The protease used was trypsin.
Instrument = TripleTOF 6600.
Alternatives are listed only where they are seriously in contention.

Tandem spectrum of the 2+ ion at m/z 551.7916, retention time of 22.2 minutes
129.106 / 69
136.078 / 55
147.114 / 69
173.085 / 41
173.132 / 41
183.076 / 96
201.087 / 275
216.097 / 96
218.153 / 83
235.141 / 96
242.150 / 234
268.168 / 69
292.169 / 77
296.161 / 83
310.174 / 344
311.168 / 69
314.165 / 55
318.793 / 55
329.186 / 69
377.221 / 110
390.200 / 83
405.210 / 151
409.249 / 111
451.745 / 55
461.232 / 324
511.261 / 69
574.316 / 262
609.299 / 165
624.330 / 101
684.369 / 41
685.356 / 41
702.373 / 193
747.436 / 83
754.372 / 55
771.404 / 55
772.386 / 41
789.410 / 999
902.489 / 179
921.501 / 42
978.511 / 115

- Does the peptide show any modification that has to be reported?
  No, none.

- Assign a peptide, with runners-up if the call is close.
  EAISQIAGDAK [confident]

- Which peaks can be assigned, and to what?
  789.41	y(8)
461.23	y(5)
201.09	b(2)
574.32	y(6)
242.15	internal QI
702.37	y(7)
902.49	y(9)
624.33	b(6)-H2O
183.08	b(2)-H2O
216.10	internal SQ
296.16	b(3)-H2O
390.20	y(4)
218.15	y(2)
147.11	y(1)
511.26	b(5)-H2O
314.17	b(3)
451.75	y(9)(2+)
771.40	y(8)-H2O
684.37	y(7)-H2O
685.36	y(7)-NH3
772.39	y(8)-NH3

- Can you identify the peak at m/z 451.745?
  It is y(9)(2+) at m/z 451.745: the last 9 residues (ISQIAGDAK), charge 2+.

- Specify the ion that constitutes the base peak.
  m/z 789.410 = y(8); the last 8 residues (SQIAGDAK), charge 1+.